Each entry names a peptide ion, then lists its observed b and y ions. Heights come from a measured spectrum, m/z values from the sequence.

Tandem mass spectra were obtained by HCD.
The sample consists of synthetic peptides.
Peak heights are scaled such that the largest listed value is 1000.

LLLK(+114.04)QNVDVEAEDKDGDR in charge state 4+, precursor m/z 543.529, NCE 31
175.119 130 y1; 227.175 380 b2; 295.648 40 y5²⁺; 340.259 40 b3; 347.167 190 y3; 353.162 70 y6²⁺;
412.753 10 b6²⁺; 417.683 30 y7²⁺; 453.202 260 y8²⁺; 462.194 130 y4; 517.723 290 y9²⁺; 567.257 380 y10²⁺;
582.397 40 b4; 590.289 110 y5; 611.285 270 y15³⁺; 624.771 1000 y11²⁺; 648.980 440 y16³⁺; 674.305 160 y12²⁺;
686.675 90 y17³⁺; 705.316 160 y6; 710.456 50 b5; 731.326 180 y13²⁺; 795.356 230 y14²⁺; 824.499 80 b6;
834.359 150 y7; 905.396 240 y8; 916.424 70 y15²⁺; 1034.438 160 y9; 1133.507 20 y10; 1248.534 30 y11

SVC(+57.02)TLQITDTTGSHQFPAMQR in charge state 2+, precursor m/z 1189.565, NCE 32
175.119 180 y1; 187.108 120 b2; 303.178 90 y2; 347.138 190 b3; 434.218 80 y3; 448.186 230 b4;
505.255 70 y4; 561.270 160 b5; 602.308 1000 y5; 680.825 50 y12²⁺; 689.329 130 b6; 738.338 30 y13²⁺;
749.376 520 y6; 788.862 60 y14²⁺; 802.413 130 b7; 845.404 60 y15²⁺; 877.435 300 y7; 909.434 90 y16²⁺;
965.976 100 y17²⁺; 1014.494 240 y8; 1016.499 80 y18²⁺; 1096.515 130 y19²⁺; 1101.526 120 y9; 1102.509 50 b20²⁺;
1158.547 300 y10; 1259.595 260 y11; 1360.643 440 y12; 1475.670 260 y13; 1501.695 50 b14; 1576.717 840 y14;
1629.754 100 b15; 1689.801 330 y15; 1776.822 120 b16; 1817.860 200 y16; 1930.944 50 y17

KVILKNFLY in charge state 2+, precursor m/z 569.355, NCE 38
182.081 1000 y1; 228.171 437 b2; 295.165 500 y2; 341.255 500 b3; 422.276 125 b7²⁺; 454.339 437 b4;
582.434 187 b5; 696.477 125 b6; 797.456 312 y6; 843.545 312 b7; 910.540 375 y7; 956.629 62 b8;
1009.608 125 y8

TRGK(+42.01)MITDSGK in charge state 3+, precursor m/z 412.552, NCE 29
147.113 150 y1; 204.134 190 y2; 243.145 300 b4²⁺; 254.124 30 y5²⁺; 258.156 30 b2; 291.166 570 y3;
308.665 40 b5²⁺; 310.666 10 y6²⁺; 315.178 30 b3; 406.193 280 y4; 415.731 50 b7²⁺; 485.283 890 b4;
507.241 1000 y5; 616.324 800 b5; 620.325 310 y6; 729.408 80 b6; 751.365 80 y7

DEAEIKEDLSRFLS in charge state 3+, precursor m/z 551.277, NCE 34
106.050 342 y1; 219.134 118 y2; 245.077 763 b2; 316.114 92 b3; 366.202 26 y3; 445.157 66 b4;
522.303 79 y4; 547.796 342 y9²⁺; 604.338 316 y10²⁺; 609.336 276 y5; 643.815 53 b11²⁺; 668.859 197 y11²⁺;
704.378 1000 y12²⁺; 717.349 79 b12²⁺; 722.420 145 y6; 837.446 171 y7; 930.405 66 b8; 966.489 290 y8;
1094.584 92 y9